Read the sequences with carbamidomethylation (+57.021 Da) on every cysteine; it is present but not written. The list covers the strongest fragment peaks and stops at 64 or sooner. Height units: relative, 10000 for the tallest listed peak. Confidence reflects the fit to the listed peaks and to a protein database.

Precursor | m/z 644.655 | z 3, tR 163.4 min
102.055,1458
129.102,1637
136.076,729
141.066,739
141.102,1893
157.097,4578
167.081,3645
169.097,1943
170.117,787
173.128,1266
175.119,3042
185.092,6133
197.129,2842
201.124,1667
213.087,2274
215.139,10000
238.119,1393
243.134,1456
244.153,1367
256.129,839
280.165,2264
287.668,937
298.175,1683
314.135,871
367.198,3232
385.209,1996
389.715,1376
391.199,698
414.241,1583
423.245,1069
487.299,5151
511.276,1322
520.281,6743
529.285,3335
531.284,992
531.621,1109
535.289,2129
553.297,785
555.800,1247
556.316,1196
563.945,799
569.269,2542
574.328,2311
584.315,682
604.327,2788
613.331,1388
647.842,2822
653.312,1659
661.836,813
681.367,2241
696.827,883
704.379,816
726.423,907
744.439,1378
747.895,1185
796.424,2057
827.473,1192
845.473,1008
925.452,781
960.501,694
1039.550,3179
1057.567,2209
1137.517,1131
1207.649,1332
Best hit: ELPSLSPAPDT[+79.9663]GLSPSKR
Confidence in the match: strong, 95%
Modified residues: phosphorylation on T11; Share of listed intensity explained: 75%; Bond coverage: 9 of 17; From protein: Phosphatidylinositol 4-kinase beta (PI4KB, Q9UBF8); Position in protein: 253-270; Taxon: Homo sapiens
Fragment assignments:
a1: 102.055
internal-PA-CO: 141.102
internal-PS-CO: 157.097
internal-PS-H2O: 167.081
internal-PA: 169.097
internal-SL-CO: 173.128
y1: 175.119
internal-PS: 185.092
internal-SL: 201.124
internal-PD: 213.087
a2: 215.139
internal-SPA-H2O: 238.119
b2: 243.134
y4++: 244.153
internal-SPA: 256.129
internal-LPS-H2O: 280.165
y5++: 287.668
internal-LPS: 298.175
internal-PSLS: 385.209
y8-H3PO4++: 414.241
y4: 487.299
y10-H3PO4++: 520.281
internal-PSLSPA: 553.297
y11-H3PO4++: 555.800
y5-H2O: 556.316
y16+++: 563.945
y10++: 569.269
y5: 574.328
y12-H3PO4++: 604.327
y13-H3PO4++: 647.842
y12++: 653.312
y13++: 696.827
y14-H3PO4++: 704.379
y7-H2O: 726.423
y7: 744.439
y15-H3PO4++: 747.895
y16-H3PO4++: 796.424
y8-H3PO4: 827.473
y8: 925.452
y10-H3PO4: 1039.550
y10: 1137.517
y12-H3PO4: 1207.649

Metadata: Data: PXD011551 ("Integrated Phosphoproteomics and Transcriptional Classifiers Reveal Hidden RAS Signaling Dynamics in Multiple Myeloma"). The sample comes from Homo sapiens. Digestion of the proteins employed trypsin. Acquisition details: instrument Q Exactive Plus, fragmentation HCD.